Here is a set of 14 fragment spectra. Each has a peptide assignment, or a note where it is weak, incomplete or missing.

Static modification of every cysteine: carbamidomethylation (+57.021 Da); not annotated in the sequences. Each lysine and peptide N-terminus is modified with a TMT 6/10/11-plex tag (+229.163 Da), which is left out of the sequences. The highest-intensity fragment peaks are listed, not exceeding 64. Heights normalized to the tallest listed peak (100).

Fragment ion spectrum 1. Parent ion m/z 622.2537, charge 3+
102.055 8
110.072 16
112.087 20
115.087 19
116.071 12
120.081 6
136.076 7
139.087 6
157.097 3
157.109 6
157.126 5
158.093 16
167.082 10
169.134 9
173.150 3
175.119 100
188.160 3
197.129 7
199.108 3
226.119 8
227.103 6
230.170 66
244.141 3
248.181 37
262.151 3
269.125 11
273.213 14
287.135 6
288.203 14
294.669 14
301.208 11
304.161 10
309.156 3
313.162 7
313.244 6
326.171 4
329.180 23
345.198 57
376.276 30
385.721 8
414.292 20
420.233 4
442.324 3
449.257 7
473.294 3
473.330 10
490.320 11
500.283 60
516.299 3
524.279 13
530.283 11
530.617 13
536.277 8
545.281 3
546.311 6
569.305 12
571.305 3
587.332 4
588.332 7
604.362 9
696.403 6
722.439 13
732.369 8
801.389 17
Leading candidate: DSRS[Phospho]LS[Phospho]YS[Phospho]PVER
Reliability: highly likely
Molecular formula: C66[13C]4H117N19[15N]O33P3; Calculated monoisotopic mass: 1863.7409 Da; Mass error: -0.9 ppm; Order not fixed by the main ion series: S2-R3, S4-S8, P9-V10
Identified fragments:
102.055 8 E immonium
110.072 16 n/a
112.087 20 R-NH3 immonium
115.087 19 n/a
116.071 12 n/a
120.081 6 n/a
136.076 7 Y immonium
139.087 6 n/a
157.097 3 n/a
157.109 6 y1-H2O
157.126 5 n/a
158.093 16 y1-NH3
167.082 10 n/a
169.134 9 n/a
173.150 3 n/a
175.119 100 y1
188.160 3 n/a
197.129 7 n/a
199.108 3 n/a
226.119 8 n/a
227.103 6 n/a
230.170 66 tag ion
244.141 3 n/a
248.181 37 n/a
262.151 3 n/a
269.125 11 n/a
273.213 14 n/a
287.135 6 y2-NH3
288.203 14 n/a
294.669 14 b3 2+
301.208 11 n/a
304.161 10 y2
309.156 3 n/a
313.162 7 n/a
313.244 6 n/a
326.171 4 PVE internal
329.180 23 b4-H3PO4 2+
345.198 57 b1
376.276 30 n/a
385.721 8 b5-H3PO4 2+
414.292 20 n/a
420.233 4 n/a
442.324 3 n/a
449.257 7 n/a
473.294 3 n/a
473.330 10 n/a
490.320 11 n/a
500.283 60 y4
516.299 3 n/a
524.279 13 n/a
530.283 11 n/a
530.617 13 n/a
536.277 8 n/a
545.281 3 n/a
546.311 6 n/a
569.305 12 y5-H3PO4
571.305 3 b3-NH3
587.332 4 n/a
588.332 7 b3
604.362 9 n/a
696.403 6 n/a
722.439 13 n/a
732.369 8 y6-H3PO4
801.389 17 n/a

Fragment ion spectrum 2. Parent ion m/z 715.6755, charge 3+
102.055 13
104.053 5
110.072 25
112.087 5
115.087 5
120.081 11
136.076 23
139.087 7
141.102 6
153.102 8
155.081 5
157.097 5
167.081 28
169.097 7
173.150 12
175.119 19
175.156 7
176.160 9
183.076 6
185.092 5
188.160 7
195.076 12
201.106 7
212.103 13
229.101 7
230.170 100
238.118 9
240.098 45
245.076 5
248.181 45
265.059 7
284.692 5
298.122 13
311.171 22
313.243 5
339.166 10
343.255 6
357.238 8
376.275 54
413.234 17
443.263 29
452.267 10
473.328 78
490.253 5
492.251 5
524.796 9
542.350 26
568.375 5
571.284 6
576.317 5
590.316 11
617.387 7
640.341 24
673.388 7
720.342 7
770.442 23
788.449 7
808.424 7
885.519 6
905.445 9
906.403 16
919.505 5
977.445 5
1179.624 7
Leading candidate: KGS[Phospho]GDYMPMS[Phospho]PK
Reliability: almost certain
Molecular formula: C79[13C]12H150N17[15N]3O30P2S2; Calculated monoisotopic mass: 2144.0057 Da; Mass error: -0.5 ppm; Order not fixed by the main ion series: K1-D5, Y6-M9
Identified fragments:
102.055 13 n/a
104.053 5 M immonium
110.072 25 n/a
112.087 5 n/a
115.087 5 n/a
120.081 11 n/a
136.076 23 Y immonium
139.087 7 n/a
141.102 6 n/a
153.102 8 n/a
155.081 5 n/a
157.097 5 n/a
167.081 28 n/a
169.097 7 n/a
173.150 12 n/a
175.119 19 n/a
175.156 7 n/a
176.160 9 n/a
183.076 6 n/a
185.092 5 n/a
188.160 7 n/a
195.076 12 n/a
201.106 7 n/a
212.103 13 n/a
229.101 7 n/a
230.170 100 tag ion
238.118 9 n/a
240.098 45 n/a
245.076 5 n/a
248.181 45 n/a
265.059 7 n/a
284.692 5 n/a
298.122 13 n/a
311.171 22 n/a
313.243 5 n/a
339.166 10 n/a
343.255 6 n/a
357.238 8 b3-H3PO4 2+
376.275 54 y1
413.234 17 n/a
443.263 29 b5-H3PO4 2+
452.267 10 n/a
473.328 78 y2
490.253 5 n/a
492.251 5 b5 2+
524.796 9 b6-H3PO4 2+
542.350 26 y3-H3PO4
568.375 5 n/a
571.284 6 n/a
576.317 5 n/a
590.316 11 b7-H3PO4 2+
617.387 7 n/a
640.341 24 y3
673.388 7 y4-H3PO4
720.342 7 n/a
770.442 23 y5-H3PO4
788.449 7 n/a
808.424 7 n/a
885.519 6 b5-H3PO4
905.445 9 n/a
906.403 16 n/a
919.505 5 n/a
977.445 5 n/a
1179.624 7 b7-H3PO4

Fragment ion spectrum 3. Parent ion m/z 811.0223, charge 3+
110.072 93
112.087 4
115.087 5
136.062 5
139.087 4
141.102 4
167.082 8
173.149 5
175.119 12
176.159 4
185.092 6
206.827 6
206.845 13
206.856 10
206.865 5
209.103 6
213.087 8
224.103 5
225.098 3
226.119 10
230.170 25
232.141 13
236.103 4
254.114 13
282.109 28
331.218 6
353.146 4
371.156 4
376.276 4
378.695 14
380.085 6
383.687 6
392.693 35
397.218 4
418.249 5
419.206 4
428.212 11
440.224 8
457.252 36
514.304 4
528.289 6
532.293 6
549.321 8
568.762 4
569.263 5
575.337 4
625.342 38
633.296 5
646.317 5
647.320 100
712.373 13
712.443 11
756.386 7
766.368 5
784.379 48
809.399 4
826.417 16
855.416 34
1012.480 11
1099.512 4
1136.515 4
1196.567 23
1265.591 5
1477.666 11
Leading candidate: no reliable match

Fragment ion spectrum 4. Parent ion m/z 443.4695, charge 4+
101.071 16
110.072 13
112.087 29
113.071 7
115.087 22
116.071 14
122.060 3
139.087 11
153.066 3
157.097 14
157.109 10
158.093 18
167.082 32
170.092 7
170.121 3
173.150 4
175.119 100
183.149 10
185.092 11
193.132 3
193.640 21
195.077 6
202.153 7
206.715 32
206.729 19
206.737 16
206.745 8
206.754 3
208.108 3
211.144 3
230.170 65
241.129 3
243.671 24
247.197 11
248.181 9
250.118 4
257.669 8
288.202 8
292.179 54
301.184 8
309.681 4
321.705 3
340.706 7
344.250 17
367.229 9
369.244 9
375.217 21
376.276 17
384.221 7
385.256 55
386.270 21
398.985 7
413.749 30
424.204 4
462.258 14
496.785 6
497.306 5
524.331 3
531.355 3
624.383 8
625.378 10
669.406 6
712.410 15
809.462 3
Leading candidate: RQS[Phospho]PS[Phospho]PSTRPIR
Reliability: almost certain
Molecular formula: C65[13C]4H122N23[15N]O26P2; Calculated monoisotopic mass: 1769.8542 Da; Mass error: -3.0 ppm; Order not fixed by the main ion series: S3-S5, P6-S7, T8-R9
Identified fragments:
101.071 16 Q immonium
110.072 13 n/a
112.087 29 R-NH3 immonium
113.071 7 n/a
115.087 22 n/a
116.071 14 n/a
122.060 3 n/a
139.087 11 n/a
153.066 3 n/a
157.097 14 PS-CO internal
157.109 10 y1-H2O
158.093 18 y1-NH3
167.082 32 PS-H2O internal
170.092 7 n/a
170.121 3 n/a
173.150 4 n/a
175.119 100 y1
183.149 10 PI-CO internal
185.092 11 PS internal
193.132 3 y3 2+
193.640 21 b1 2+
195.077 6 n/a
202.153 7 n/a
206.715 32 n/a
206.729 19 n/a
206.737 16 n/a
206.745 8 n/a
206.754 3 n/a
208.108 3 n/a
211.144 3 PI internal
230.170 65 tag ion
241.129 3 n/a
243.671 24 n/a
247.197 11 n/a
248.181 9 n/a
250.118 4 n/a
257.669 8 b2 2+
288.202 8 y2
292.179 54 b3-H3PO4 2+
301.184 8 n/a
309.681 4 n/a
321.705 3 y5 2+
340.706 7 b4-H3PO4 2+
344.250 17 n/a
367.229 9 n/a
369.244 9 n/a
375.217 21 n/a
376.276 17 n/a
384.221 7 n/a
385.256 55 y3
386.270 21 b1
398.985 7 n/a
413.749 30 y7 2+
424.204 4 b5-H3PO4 2+
462.258 14 n/a
496.785 6 y9-H3PO4 2+
497.306 5 b2-NH3
524.331 3 y4-NH3
531.355 3 n/a
624.383 8 n/a
625.378 10 y5-NH3
669.406 6 n/a
712.410 15 y6-NH3
809.462 3 y7-NH3

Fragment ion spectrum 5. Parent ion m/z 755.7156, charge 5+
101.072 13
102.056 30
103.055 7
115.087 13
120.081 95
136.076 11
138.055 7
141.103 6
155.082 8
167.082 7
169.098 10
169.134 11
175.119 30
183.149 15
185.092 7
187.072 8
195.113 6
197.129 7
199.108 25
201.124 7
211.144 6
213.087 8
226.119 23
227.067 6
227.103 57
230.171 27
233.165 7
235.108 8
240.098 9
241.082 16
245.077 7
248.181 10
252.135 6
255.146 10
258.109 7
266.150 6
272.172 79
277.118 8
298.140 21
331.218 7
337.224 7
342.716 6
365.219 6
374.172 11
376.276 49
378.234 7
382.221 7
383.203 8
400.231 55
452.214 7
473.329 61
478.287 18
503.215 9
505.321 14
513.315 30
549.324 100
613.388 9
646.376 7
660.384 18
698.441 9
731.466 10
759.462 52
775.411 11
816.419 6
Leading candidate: not identified

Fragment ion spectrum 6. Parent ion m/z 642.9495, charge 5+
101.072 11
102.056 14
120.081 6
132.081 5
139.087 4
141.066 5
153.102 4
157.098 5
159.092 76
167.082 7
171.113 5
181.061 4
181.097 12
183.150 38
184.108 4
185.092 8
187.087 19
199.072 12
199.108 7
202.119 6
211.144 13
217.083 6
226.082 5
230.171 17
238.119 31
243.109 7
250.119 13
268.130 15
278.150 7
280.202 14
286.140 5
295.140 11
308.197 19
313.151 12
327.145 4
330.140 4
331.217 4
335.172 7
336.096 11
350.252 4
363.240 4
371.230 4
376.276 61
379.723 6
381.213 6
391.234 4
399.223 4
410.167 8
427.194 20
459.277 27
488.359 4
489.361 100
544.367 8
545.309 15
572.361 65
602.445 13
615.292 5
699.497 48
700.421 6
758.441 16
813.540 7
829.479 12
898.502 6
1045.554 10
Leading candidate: no confident match

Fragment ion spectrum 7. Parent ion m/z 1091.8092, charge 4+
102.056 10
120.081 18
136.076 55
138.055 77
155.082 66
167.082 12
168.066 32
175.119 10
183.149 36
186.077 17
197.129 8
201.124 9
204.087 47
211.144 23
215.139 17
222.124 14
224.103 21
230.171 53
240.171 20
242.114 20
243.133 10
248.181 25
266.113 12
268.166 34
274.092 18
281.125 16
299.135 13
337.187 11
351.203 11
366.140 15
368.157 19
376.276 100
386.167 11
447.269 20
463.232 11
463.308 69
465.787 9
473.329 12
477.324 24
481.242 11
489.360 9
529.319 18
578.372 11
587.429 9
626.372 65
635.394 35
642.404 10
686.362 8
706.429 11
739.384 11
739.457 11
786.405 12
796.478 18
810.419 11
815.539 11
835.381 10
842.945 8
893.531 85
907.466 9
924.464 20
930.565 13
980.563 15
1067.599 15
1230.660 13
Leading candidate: no peptide assigned

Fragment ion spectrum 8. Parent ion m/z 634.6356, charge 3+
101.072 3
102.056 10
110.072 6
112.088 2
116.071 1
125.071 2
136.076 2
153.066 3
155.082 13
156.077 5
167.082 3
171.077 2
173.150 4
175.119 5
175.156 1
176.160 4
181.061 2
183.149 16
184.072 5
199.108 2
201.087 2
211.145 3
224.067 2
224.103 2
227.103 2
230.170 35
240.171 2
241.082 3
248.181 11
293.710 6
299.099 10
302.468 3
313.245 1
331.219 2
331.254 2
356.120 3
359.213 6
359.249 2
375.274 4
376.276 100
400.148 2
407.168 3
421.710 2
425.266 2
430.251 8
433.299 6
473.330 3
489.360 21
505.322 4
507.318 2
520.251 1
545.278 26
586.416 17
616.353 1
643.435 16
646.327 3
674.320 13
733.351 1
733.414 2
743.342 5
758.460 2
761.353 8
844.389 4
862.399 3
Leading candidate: EADESTGS[Phospho]GDGPIK isolated at M+1
Reliability: highly likely
Molecular formula: C70[13C]8H128N17[15N]2O33P; Calculated monoisotopic mass: 1899.8869 Da; Order not fixed by the main ion series: G7-G9
Identified fragments:
101.072 3 n/a
102.056 10 E immonium
110.072 6 n/a
112.088 2 n/a
116.071 1 n/a
125.071 2 n/a
136.076 2 n/a
153.066 3 n/a
155.082 13 GP internal
156.077 5 n/a
167.082 3 n/a
171.077 2 n/a
173.150 4 n/a
175.119 5 n/a
175.156 1 n/a
176.160 4 n/a
181.061 2 n/a
183.149 16 PI-CO internal
184.072 5 n/a
199.108 2 n/a
201.087 2 n/a
211.145 3 PI internal
224.067 2 n/a
224.103 2 n/a
227.103 2 n/a
230.170 35 tag ion
240.171 2 n/a
241.082 3 n/a
248.181 11 n/a
293.710 6 y3 2+
299.099 10 n/a
302.468 3 n/a
313.245 1 n/a
331.219 2 a1
331.254 2 n/a
356.120 3 n/a
359.213 6 b1
359.249 2 y1-NH3
375.274 4 n/a
376.276 100 y1
400.148 2 n/a
407.168 3 n/a
421.710 2 n/a
425.266 2 n/a
430.251 8 b2
433.299 6 n/a
473.330 3 n/a
489.360 21 y2
505.322 4 n/a
507.318 2 n/a
520.251 1 y8 2+
545.278 26 b3
586.416 17 y3
616.353 1 n/a
643.435 16 y4
646.327 3 a4
674.320 13 b4
733.351 1 a5
733.414 2 n/a
743.342 5 b5-H2O
758.460 2 y5
761.353 8 b5
844.389 4 b6-H2O
862.399 3 b6

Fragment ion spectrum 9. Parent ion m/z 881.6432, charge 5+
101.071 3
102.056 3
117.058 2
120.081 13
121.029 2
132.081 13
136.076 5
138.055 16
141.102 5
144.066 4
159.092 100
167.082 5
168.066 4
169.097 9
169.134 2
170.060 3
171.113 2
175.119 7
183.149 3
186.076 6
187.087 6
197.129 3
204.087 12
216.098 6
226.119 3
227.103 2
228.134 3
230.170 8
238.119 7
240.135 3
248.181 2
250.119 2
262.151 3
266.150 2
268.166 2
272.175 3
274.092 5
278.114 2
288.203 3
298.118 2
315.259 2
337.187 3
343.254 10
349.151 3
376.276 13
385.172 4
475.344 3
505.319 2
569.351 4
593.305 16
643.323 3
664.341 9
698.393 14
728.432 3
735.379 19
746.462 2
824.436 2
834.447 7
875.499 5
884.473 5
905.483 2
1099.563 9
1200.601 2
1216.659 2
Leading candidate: unidentified

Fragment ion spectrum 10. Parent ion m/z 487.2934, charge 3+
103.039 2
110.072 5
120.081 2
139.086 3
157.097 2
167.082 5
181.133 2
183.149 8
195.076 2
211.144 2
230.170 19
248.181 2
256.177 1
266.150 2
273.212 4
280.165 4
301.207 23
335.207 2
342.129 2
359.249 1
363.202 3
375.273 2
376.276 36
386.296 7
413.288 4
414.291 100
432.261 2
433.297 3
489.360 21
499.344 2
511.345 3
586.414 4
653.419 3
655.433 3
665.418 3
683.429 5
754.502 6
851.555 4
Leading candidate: ALPPVS[Phospho]PLK
Reliability: almost certain
Molecular formula: C60[13C]8H117N12[15N]2O18P; Calculated monoisotopic mass: 1458.8617 Da; Mass error: -2.3 ppm; Order not fixed by the main ion series: P4-S6
Identified fragments:
103.039 2 n/a
110.072 5 n/a
120.081 2 n/a
139.086 3 n/a
157.097 2 n/a
167.082 5 n/a
181.133 2 n/a
183.149 8 LP-CO internal
195.076 2 n/a
211.144 2 LP internal
230.170 19 tag ion
248.181 2 n/a
256.177 1 n/a
266.150 2 n/a
273.212 4 a1
280.165 4 n/a
301.207 23 b1
335.207 2 n/a
342.129 2 n/a
359.249 1 y1-NH3
363.202 3 n/a
375.273 2 n/a
376.276 36 y1
386.296 7 a2
413.288 4 n/a
414.291 100 b2
432.261 2 n/a
433.297 3 n/a
489.360 21 y2
499.344 2 n/a
511.345 3 b3
586.414 4 y3
653.419 3 n/a
655.433 3 y4-H3PO4
665.418 3 n/a
683.429 5 n/a
754.502 6 y5-H3PO4
851.555 4 y6-H3PO4

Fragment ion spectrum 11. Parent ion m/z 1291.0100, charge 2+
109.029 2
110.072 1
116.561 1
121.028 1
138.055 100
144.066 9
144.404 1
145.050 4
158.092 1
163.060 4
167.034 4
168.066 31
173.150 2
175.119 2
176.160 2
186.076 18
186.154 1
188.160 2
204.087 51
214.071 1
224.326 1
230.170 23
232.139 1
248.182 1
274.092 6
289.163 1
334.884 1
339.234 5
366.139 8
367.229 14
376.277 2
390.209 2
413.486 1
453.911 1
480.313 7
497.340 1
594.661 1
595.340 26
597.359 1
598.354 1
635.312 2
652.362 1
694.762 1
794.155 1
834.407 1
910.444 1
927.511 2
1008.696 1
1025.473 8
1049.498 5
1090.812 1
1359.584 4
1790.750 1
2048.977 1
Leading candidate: no peptide assigned

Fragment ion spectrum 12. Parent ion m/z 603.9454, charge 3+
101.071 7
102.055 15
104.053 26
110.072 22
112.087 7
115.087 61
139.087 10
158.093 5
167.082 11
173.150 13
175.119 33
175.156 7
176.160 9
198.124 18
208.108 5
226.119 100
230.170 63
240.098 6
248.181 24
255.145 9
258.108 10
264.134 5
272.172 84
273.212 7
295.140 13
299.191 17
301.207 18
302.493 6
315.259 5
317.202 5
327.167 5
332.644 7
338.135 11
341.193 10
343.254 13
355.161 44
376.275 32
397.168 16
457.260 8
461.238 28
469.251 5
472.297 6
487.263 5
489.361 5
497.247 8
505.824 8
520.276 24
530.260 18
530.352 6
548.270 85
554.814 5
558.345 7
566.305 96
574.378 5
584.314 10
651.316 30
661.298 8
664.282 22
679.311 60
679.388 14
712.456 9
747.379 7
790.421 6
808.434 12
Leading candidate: ACSMPQELPQS[Phospho]PR
Reliability: almost certain
Molecular formula: C69[13C]4H122N20[15N]O26PS2; Calculated monoisotopic mass: 1808.8153 Da; Mass error: -0.5 ppm; Order not fixed by the main ion series: P5-L8, P9-S11
Identified fragments:
101.071 7 Q immonium
102.055 15 E immonium
104.053 26 M immonium
110.072 22 n/a
112.087 7 R-NH3 immonium
115.087 61 n/a
139.087 10 n/a
158.093 5 y1-NH3
167.082 11 n/a
173.150 13 n/a
175.119 33 y1
175.156 7 n/a
176.160 9 n/a
198.124 18 PQ-CO internal
208.108 5 n/a
226.119 100 PQ internal
230.170 63 tag ion
240.098 6 QE-H2O internal
248.181 24 n/a
255.145 9 y2-NH3
258.108 10 QE internal
264.134 5 n/a
272.172 84 y2
273.212 7 a1
295.140 13 n/a
299.191 17 n/a
301.207 18 b1
302.493 6 n/a
315.259 5 n/a
317.202 5 n/a
327.167 5 n/a
332.644 7 y5 2+
338.135 11 n/a
341.193 10 y3-H3PO4
343.254 13 n/a
355.161 44 PQE internal
376.275 32 n/a
397.168 16 n/a
457.260 8 n/a
461.238 28 b2
469.251 5 y4-H3PO4
472.297 6 n/a
487.263 5 n/a
489.361 5 n/a
497.247 8 n/a
505.824 8 n/a
520.276 24 a3
530.260 18 b3-H2O
530.352 6 n/a
548.270 85 b3
554.814 5 n/a
558.345 7 n/a
566.305 96 y5-H3PO4
574.378 5 n/a
584.314 10 n/a
651.316 30 a4
661.298 8 b4-H2O
664.282 22 y5
679.311 60 b4
679.388 14 y6-H3PO4
712.456 9 n/a
747.379 7 n/a
790.421 6 n/a
808.434 12 y7-H3PO4

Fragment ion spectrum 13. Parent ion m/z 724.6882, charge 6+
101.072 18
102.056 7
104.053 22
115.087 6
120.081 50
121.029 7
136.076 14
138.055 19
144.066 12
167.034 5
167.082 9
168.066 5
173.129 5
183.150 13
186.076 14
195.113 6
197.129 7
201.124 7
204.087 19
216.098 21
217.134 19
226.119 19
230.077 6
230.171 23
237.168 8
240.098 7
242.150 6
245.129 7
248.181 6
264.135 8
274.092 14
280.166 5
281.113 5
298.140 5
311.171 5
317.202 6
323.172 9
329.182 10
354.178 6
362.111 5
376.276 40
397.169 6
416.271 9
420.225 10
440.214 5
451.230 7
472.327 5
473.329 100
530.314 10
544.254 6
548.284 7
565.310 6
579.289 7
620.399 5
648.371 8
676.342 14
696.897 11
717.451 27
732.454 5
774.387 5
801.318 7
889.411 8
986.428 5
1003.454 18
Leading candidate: unknown

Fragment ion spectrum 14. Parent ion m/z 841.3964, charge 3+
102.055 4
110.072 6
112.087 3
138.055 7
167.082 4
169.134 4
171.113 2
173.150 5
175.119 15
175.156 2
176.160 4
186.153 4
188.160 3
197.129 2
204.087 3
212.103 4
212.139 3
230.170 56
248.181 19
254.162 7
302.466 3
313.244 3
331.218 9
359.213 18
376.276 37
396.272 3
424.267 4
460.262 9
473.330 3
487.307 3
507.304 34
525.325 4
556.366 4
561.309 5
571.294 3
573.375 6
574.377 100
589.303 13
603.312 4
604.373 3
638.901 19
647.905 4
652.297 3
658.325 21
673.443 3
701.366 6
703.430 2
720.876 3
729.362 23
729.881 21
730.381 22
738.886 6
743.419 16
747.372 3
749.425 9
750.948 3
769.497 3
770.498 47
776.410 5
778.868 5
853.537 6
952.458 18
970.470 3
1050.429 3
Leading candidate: ETES[Phospho]APGS[Phospho]PRAVT[Phospho]PVPTK
Reliability: almost certain
Molecular formula: C94[13C]8H173N24[15N]2O41P3; Calculated monoisotopic mass: 2521.1673 Da; Mass error: +0.0 ppm; Order not fixed by the main ion series: S4-R10, A11-T13, P16-T17
Identified fragments:
102.055 4 E immonium
110.072 6 n/a
112.087 3 R-NH3 immonium
138.055 7 n/a
167.082 4 n/a
169.134 4 PV-CO internal
171.113 2 AV internal
173.150 5 n/a
175.119 15 n/a
175.156 2 n/a
176.160 4 n/a
186.153 4 n/a
188.160 3 n/a
197.129 2 PV internal
204.087 3 n/a
212.103 4 n/a
212.139 3 n/a
230.170 56 tag ion
248.181 19 n/a
254.162 7 PR internal
302.466 3 n/a
313.244 3 n/a
331.218 9 a1
359.213 18 b1
376.276 37 y1
396.272 3 n/a
424.267 4 PRAV internal
460.262 9 b2
473.330 3 n/a
487.307 3 n/a
507.304 34 n/a
525.325 4 n/a
556.366 4 y3-H2O
561.309 5 y8 2+
571.294 3 b3-H2O
573.375 6 n/a
574.377 100 y3
589.303 13 b3
603.312 4 n/a
604.373 3 n/a
638.901 19 y10-H3PO4 2+
647.905 4 n/a
652.297 3 b10-H3PO4 2+
658.325 21 b4-H3PO4
673.443 3 y4
701.366 6 n/a
703.430 2 n/a
720.876 3 n/a
729.362 23 b5-H3PO4
729.881 21 n/a
730.381 22 n/a
738.886 6 n/a
743.419 16 n/a
747.372 3 n/a
749.425 9 n/a
750.948 3 n/a
769.497 3 n/a
770.498 47 y5
776.410 5 n/a
778.868 5 n/a
853.537 6 y6-H3PO4
952.458 18 n/a
970.470 3 n/a
1050.429 3 b8-H3PO4

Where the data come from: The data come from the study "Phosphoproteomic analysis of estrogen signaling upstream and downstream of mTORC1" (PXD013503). This one is from Homo sapiens. The study examines how estrogen signaling in breast cancer cells acts upstream and downstream of mTORC1 by comparing phosphoproteomes of cells treated with estrogen alone or with estrogen plus the mTOR inhibitor rapamycin. The samples were TMT-labelled and pooled, and each run holds all conditions mixed. Instrument for these spectra: Q Exactive.